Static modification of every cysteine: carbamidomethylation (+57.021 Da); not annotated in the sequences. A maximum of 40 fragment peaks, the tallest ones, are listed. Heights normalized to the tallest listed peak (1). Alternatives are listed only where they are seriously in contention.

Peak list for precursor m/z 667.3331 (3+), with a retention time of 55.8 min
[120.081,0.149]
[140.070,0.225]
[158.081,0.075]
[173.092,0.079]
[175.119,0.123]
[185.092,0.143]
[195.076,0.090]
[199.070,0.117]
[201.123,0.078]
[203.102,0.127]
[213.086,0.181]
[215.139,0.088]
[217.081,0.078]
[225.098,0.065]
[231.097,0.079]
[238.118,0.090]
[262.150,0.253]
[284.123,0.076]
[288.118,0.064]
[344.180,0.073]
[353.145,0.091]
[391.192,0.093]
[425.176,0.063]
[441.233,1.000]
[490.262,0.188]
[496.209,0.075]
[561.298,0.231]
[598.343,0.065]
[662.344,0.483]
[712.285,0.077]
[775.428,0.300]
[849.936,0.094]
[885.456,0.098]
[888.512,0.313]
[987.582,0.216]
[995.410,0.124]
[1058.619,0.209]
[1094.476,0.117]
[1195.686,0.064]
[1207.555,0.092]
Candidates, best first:
1) ETASEAESHAVLLTAVESR: 99%
Elemental formula: C83H138N24O33; Mass error: -4.2 ppm; Share of listed intensity explained: 65%; Cleavages seen: 13 of 18; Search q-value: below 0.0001; Measured neutral mass: 1998.977 Da; Order not fixed by the main ion series: E1-T2, S4-S8
Peaks accounted for:
175.119  y(1)
262.150  y(2)
391.192  y(3)
490.262  y(4)
561.298  y(5)
662.344  y(6)
775.428  y(7)
888.512  y(8)
987.582  y(9)
1058.619  y(10)
1195.686  y(11)
598.343  y(11)²⁺
849.936  y(16)²⁺
885.456  y(17)²⁺
231.097  b(2)
213.086  b(2)-H2O
284.123  b(3)-H2O
995.410  b(10)-H2O
1094.476  b(11)-H2O
1207.555  b(12)-H2O
203.102  a(2)
173.092  internal TA
199.070  internal SE-H2O
215.139  internal LT
217.081  internal SE
225.098  internal SH
288.118  internal ASE
425.176  internal AESH

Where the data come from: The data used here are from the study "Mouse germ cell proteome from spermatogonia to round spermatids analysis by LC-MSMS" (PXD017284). Taxonomy: Mus musculus. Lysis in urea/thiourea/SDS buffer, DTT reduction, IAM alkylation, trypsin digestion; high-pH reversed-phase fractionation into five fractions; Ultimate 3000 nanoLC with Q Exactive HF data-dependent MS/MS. Sample conditions: material: male germ cells; time: round spermatids; fraction: fraction 1. Digestion was done with trypsin. The instrument was Q Exactive HF, and the fragmentation method was HCD.